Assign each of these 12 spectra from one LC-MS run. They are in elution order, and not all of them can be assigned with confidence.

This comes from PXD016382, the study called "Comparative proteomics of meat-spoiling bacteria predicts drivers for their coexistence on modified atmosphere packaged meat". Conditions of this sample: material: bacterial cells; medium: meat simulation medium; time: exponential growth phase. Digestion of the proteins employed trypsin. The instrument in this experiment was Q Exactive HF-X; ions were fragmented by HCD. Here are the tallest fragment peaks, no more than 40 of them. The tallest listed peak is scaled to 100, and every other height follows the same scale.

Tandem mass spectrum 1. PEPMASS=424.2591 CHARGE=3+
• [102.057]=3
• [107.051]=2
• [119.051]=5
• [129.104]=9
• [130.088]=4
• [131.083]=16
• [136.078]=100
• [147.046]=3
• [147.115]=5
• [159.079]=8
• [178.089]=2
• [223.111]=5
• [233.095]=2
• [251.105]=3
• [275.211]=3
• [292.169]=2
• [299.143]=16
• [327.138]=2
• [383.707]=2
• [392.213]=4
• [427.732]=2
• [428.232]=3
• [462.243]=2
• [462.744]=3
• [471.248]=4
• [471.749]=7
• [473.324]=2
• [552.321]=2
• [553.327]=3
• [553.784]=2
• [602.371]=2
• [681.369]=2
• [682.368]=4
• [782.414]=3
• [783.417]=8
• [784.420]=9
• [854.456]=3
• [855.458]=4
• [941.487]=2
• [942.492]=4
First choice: no confident match

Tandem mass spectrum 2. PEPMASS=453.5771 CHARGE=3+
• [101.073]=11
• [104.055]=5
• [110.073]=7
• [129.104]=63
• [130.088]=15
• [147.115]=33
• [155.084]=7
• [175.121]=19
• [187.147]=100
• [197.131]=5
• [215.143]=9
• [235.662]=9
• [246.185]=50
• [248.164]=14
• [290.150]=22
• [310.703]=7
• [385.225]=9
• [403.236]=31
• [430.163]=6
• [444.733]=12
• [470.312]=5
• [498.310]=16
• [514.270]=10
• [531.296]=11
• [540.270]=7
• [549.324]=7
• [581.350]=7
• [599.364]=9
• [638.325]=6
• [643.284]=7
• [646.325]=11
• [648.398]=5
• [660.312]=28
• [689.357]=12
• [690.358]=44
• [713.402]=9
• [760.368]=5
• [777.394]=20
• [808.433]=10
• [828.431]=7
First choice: VRELTNDQLDR
Est. probability: 0.99
Could also be: none
Elemental formula: C55H95N19O21 | Monoisotopic mass: 1357.6950 Da | Precursor mass error: +10.6 ppm | Share of listed intensity explained: 27% | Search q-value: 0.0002 | Residues the ladder does not order: V1-E3
Interpreted peaks: 175.12 y(1); 290.15 y(2); 403.24 y(3); 531.30 y(4); 646.33 y(5); 760.37 y(6); 385.23 b(3); 498.31 b(4); 599.36 b(5); 713.40 b(6); 828.43 b(7); 514.27 y(4)-NH3; 581.35 b(5)-H2O; 470.31 a(4); 101.07 Q immonium

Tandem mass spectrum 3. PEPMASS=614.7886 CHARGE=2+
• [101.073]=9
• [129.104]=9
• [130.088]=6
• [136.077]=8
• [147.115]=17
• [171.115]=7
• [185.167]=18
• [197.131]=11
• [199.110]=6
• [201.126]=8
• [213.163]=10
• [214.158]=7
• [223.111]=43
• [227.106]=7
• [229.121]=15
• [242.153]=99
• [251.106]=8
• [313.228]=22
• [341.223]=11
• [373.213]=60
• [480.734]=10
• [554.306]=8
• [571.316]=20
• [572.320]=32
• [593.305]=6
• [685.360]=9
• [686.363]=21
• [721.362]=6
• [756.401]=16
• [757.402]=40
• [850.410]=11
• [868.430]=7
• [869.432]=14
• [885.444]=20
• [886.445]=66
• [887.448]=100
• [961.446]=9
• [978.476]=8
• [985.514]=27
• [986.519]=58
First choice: SYQEQSDLMK
Est. probability: 0.90
Could also be: none
Elemental formula: C51H81N13O20S | Monoisotopic mass: 1227.5442 Da | Precursor mass error: +15.0 ppm | Share of listed intensity explained: 17% | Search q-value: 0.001 | From protein: Tetratricopeptide repeat protein (RAK27_06075, A0AAW9JUD1) | Residues: 153-162 | Residues the ladder does not order: S1-Y2, S6-M9
Interpreted peaks: 147.12 y(1); 593.31 y(5); 721.36 y(6); 850.41 y(7); 978.48 y(8); 251.11 b(2); 129.10 y(1)-H2O; 130.09 y(1)-NH3; 961.45 y(8)-NH3; 480.73 y(8)-H2O++; 223.11 a(2); 101.07 Q immonium; 136.08 Y immonium
Probable co-eluting peptide: AGLVEANPTPEK, 2+, precursor 613.33. Ions: 242.15 b(3); 341.22 b(4); 373.21 y(3); 571.32 y(5); 685.36 y(6); 756.40 y(7); 885.44 y(8)

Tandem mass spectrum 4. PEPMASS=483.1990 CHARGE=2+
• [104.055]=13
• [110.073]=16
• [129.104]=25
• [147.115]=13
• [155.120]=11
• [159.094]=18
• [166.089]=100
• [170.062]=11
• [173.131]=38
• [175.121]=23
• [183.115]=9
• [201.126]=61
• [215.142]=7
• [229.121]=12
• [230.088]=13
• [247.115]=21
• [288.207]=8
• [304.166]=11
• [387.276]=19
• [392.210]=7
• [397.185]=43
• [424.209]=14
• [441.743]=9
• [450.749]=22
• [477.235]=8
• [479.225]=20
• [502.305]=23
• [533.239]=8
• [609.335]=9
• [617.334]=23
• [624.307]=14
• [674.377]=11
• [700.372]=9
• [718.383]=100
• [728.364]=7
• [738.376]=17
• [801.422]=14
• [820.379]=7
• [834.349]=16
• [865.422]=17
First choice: MDWNDER
Est. probability: 0.90
Could also be: none
Elemental formula: C39H56N12O15S | Monoisotopic mass: 964.3709 Da | Precursor mass error: +13.0 ppm | Share of listed intensity explained: 11% | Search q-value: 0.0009 | From protein: Diacylglycerol kinase family protein (RAK27_04850, A0AAW9K3N1) | Residues: 1-7 | Residues the ladder does not order: D2-W3, N4-D5
Interpreted peaks: 175.12 y(1); 304.17 y(2); 533.24 y(4); 834.35 y(6); 104.06 M immonium; 159.09 W immonium

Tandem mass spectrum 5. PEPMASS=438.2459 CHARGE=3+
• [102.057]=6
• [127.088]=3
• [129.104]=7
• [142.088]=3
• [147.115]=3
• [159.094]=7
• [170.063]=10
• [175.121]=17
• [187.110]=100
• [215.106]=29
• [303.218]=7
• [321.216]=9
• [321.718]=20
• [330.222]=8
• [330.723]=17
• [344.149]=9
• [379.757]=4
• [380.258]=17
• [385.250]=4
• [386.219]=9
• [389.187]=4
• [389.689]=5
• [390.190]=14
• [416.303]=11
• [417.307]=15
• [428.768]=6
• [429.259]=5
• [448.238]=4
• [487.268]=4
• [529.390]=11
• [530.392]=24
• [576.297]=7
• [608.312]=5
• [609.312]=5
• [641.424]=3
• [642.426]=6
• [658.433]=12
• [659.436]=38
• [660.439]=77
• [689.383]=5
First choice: VLHAYIETPNR
Est. probability: 0.90
Could also be: none
Elemental formula: C59H93N17O17 | Monoisotopic mass: 1311.6935 Da | Precursor mass error: +17.0 ppm | Share of listed intensity explained: 6% | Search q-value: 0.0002 | From protein: DEAD/DEAH box helicase (RAK27_08325, A0AAW9K1C6) | Residues: 209-219 | Residues the ladder does not order: V1-E7, P9-N10
Interpreted peaks: 175.12 y(1); 386.22 y(3); 487.27 y(4); 102.06 E immonium

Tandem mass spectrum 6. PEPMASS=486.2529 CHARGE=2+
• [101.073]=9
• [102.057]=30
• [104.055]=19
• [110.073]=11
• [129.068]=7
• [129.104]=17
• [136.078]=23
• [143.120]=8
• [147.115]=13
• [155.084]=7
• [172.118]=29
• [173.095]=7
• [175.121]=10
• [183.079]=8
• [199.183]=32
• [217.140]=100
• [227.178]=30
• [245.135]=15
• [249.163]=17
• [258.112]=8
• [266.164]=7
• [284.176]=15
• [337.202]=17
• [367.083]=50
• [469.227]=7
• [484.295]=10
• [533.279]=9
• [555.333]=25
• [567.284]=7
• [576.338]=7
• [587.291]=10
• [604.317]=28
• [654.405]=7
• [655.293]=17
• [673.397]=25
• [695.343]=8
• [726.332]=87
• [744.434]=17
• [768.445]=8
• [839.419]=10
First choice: IYQFSDAK
Est. probability: 0.90
Could also be: none
Elemental formula: C45H66N10O14 | Monoisotopic mass: 970.4760 Da | Precursor mass error: +15.7 ppm | Share of listed intensity explained: 9% | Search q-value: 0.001 | From protein: Aminoglycoside N(3)-acetyltransferase (RAK27_07760, A0AAW9K291) | Residues: 164-171 | Residues the ladder does not order: I1-Y2, F4-A7
Interpreted peaks: 147.12 y(1); 567.28 y(5); 695.34 y(6); 249.16 a(2); 136.08 Y immonium

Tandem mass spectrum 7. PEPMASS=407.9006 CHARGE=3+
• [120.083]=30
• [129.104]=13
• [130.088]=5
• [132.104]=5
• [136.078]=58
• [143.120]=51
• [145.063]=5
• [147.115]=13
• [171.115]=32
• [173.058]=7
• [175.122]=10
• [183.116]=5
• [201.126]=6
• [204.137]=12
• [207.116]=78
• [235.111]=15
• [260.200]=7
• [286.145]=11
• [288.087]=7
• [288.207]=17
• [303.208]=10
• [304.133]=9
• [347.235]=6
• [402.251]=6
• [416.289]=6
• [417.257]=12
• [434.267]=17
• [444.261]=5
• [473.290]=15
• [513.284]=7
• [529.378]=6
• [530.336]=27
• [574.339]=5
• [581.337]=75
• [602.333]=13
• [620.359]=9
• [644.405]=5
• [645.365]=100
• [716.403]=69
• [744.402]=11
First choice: RTSVSAFANIR
Est. probability: 0.90
Could also be: none
Elemental formula: C52H88N18O16 | Monoisotopic mass: 1220.6626 Da | Precursor mass error: +14.2 ppm | Share of listed intensity explained: 15% | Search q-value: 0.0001 | From protein: DNA gyrase subunit A (gyrA, A0AAW9K1X2) | Residues: 625-635 | Residues the ladder does not order: R1-V4, S5-A6
Interpreted peaks: 175.12 y(1); 288.21 y(2); 402.25 y(3); 473.29 y(4); 620.36 y(5); 444.26 b(4); 602.33 b(6); 513.28 b(5)-H2O; 574.34 a(6); 120.08 F immonium
Probable co-eluting peptide: DGDLLVGK, 2+, precursor 408.73. Ions: 147.12 y(1); 173.06 b(2); 204.14 y(2); 288.09 b(3); 303.21 y(3); 416.29 y(4); 529.38 y(5); 644.41 y(6)

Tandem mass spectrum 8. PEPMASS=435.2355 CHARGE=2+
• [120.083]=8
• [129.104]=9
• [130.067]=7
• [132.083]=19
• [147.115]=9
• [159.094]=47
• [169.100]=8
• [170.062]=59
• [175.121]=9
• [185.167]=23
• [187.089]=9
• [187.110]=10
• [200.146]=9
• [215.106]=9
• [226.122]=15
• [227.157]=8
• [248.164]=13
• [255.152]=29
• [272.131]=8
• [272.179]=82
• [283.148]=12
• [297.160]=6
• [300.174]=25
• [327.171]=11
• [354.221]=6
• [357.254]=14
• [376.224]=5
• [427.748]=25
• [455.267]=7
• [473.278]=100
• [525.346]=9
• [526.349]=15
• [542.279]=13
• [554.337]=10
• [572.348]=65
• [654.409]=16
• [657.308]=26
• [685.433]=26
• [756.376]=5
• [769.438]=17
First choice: LVDYGFR
Est. probability: 0.90
Could also be: none
Elemental formula: C41H60N10O11 | Monoisotopic mass: 868.4443 Da | Precursor mass error: +14.0 ppm | Share of listed intensity explained: 11% | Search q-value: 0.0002 | Residues the ladder does not order: Y4-F6
Interpreted peaks: 175.12 y(1); 542.28 y(4); 657.31 y(5); 756.38 y(6); 185.17 a(2); 120.08 F immonium

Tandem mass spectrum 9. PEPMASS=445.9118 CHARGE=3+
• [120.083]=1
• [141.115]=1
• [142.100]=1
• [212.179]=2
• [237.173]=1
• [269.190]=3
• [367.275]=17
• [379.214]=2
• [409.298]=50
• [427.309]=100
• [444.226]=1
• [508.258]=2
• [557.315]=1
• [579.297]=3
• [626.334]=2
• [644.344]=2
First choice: RGETLSLAEFGR
Est. probability: 0.90
Could also be: none
Elemental formula: C57H94N18O19 | Monoisotopic mass: 1334.6943 Da | Precursor mass error: +14.4 ppm | Share of listed intensity explained: 7% | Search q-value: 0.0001 | From protein: Ribosomal RNA small subunit methyltransferase A (rsmA, A0AAW9JXE1) | Residues: 273-284 | Residues the ladder does not order: R1-T4, F10-R12
Interpreted peaks: 379.21 y(3); 508.26 y(4); 579.30 y(5); 444.23 b(4); 557.32 b(5); 644.34 b(6); 626.33 b(6)-H2O; 120.08 F immonium

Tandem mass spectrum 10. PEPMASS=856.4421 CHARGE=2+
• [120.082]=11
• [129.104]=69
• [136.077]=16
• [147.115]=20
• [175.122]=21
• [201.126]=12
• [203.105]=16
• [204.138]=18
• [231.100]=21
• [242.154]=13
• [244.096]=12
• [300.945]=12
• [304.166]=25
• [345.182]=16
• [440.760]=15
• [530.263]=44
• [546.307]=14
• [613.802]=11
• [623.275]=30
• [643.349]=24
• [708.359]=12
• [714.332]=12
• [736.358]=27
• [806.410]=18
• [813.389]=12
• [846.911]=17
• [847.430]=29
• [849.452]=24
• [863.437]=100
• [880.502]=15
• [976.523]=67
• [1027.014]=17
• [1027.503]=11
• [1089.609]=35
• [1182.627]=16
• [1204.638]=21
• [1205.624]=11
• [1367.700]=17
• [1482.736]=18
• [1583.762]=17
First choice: KTDYDIIGYLPEER
Est. probability: 0.99
Could also be: none
Elemental formula: C77H118N18O26 | Monoisotopic mass: 1710.8465 Da | Precursor mass error: +13.5 ppm | Share of listed intensity explained: 60% | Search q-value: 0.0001 | From protein: ABC transporter ATP-binding protein (RAK27_06875, A0AAW9K7X0) | Residues: 67-80 | Residues the ladder does not order: K1-T2, P11-E12
Interpreted peaks: 175.12 y(1); 304.17 y(2); 530.26 y(4); 643.35 y(5); 806.41 y(6); 863.44 y(7); 976.52 y(8); 1089.61 y(9); 1204.64 y(10); 1367.70 y(11); 1482.74 y(12); 345.18 b(3); 623.28 b(5); 736.36 b(6); 849.45 b(7); 1182.63 b(10); 847.43 p-H2O++; 136.08 Y immonium

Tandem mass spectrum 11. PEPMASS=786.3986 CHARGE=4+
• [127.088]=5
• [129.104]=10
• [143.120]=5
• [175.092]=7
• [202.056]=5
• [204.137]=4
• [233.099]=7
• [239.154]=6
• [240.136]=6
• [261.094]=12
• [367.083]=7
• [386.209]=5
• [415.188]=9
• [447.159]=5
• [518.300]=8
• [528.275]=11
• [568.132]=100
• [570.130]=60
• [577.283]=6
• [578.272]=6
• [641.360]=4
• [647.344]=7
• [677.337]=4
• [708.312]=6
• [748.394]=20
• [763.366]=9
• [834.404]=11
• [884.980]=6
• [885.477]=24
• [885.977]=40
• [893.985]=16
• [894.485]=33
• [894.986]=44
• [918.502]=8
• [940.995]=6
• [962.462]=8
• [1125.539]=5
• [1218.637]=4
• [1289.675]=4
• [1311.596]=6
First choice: AMDDKFPGGETLTYGLKEDGVGITEGNLSK
Est. probability: 0.60
Could also be: something unlisted (prob. 0.40)
Interpreted peaks: 518.30 y(5); 647.34 y(6); 748.39 y(7); 918.50 y(9); 941.00 y(18)++; 708.31 b(6); 129.10 y(1)-H2O; 175.09 a(2)

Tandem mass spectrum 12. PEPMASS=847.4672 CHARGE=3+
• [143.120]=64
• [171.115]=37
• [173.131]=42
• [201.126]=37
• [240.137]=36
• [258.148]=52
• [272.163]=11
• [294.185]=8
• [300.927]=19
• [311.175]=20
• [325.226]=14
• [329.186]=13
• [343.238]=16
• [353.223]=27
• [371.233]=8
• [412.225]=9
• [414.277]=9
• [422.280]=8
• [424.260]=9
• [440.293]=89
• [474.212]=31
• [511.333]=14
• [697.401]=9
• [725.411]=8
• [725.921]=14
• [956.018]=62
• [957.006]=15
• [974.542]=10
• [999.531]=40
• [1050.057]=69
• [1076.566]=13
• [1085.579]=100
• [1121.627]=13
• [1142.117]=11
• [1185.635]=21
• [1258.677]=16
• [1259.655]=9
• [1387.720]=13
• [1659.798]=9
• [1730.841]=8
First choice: GISIATSPAELLEHFTAYQAPPVK
Est. probability: 0.99
Could also be: none
Elemental formula: C117H182N28O35 | Monoisotopic mass: 2539.3322 Da | Precursor mass error: +18.7 ppm | Share of listed intensity explained: 82% | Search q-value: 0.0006 | From protein: Cytokinin riboside 5'-monophosphate phosphoribohydrolase (RAK27_09405, A0AAW9JW69) | Residues: 162-185 | Residues the ladder does not order: G1-I2, P8-L12, H14-F15, T16-Q19, P22-K24
Interpreted peaks: 343.24 y(3); 440.29 y(4); 511.33 y(5); 974.54 y(9); 1258.68 y(11); 1387.72 y(12); 956.02 y(17)++; 999.53 y(18)++; 1050.06 y(19)++; 1085.58 y(20)++; 1142.12 y(21)++; 1185.64 y(22)++; 171.12 b(2); 258.15 b(3); 371.23 b(4); 325.23 y(3)-H2O; 422.28 y(4)-H2O; 1076.57 y(20)-H2O++; 240.14 b(3)-H2O; 353.22 b(4)-H2O; 424.26 b(5)-H2O; 143.12 a(2); 173.13 internal-IS-CO; 201.13 internal-IS; 272.16 internal-SIA; 294.19 internal-PPV